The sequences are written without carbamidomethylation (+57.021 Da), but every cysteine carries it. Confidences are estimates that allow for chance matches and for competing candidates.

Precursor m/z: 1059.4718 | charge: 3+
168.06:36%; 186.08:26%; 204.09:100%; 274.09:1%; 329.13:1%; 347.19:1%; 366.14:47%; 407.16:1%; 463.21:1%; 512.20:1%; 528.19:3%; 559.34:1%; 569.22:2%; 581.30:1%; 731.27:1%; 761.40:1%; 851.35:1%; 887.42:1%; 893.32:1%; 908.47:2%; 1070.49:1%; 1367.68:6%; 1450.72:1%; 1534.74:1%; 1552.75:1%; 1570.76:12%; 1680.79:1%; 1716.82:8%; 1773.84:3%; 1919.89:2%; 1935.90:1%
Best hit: QQQPVPNSDAVLNCPACMTTLCLDCQR
ID confidence: toss-up, 60%
Interpreted peaks:
  463.21 y3
  851.35 y6
  581.30 b5

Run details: Peptides were generated by digestion with trypsin. Fragmentation technique: HCD.